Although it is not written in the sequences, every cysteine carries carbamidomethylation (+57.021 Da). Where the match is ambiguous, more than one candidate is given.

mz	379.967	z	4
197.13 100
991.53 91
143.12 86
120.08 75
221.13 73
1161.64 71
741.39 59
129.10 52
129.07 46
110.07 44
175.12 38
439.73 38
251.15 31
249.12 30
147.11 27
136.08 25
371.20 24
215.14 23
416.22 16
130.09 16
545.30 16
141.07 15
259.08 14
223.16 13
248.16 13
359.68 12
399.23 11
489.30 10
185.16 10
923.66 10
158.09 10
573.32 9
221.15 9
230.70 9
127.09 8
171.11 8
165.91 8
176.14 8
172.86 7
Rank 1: EIIGILHHDLQTK
Posterior probability: 0.99
Competing matches: -
Modified residues: none
Molecular formula: C68H113N19O20
Calculated monoisotopic mass: 1515.8409 Da
Explained intensity: 40%
Bonds covered: 7 of 12
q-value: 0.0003
From protein: 4-hydroxythreonine-4-phosphate dehydrogenase (pdxA, A0A7H8UKI8)
Position in protein: 183-195
Taxon: Enterobacter cloacae
Observed mass: 1515.839 Da
Ion assignments:
991.53 → y8
1161.64 → y10
741.39 → y6
129.10 → y1-H2O
110.07 → immonium H
439.73 → y7²⁺
147.11 → y1
371.20 → y6²⁺
215.14 → a2
130.09 → y1-NH3
248.16 → y2
489.30 → y4

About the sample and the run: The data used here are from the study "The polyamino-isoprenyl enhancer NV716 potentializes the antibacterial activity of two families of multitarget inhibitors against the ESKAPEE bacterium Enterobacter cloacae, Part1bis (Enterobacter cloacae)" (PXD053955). This one is from Enterobacter cloacae. Experimental condition: strain: ATCC 23355; material: cell lysate; extract: streptavidin enrichment of click-labelled proteins. Digest: trypsin. Spectra were acquired on Q Exactive Plus. The software merged each recognised isotope cluster into one peak at charge 1.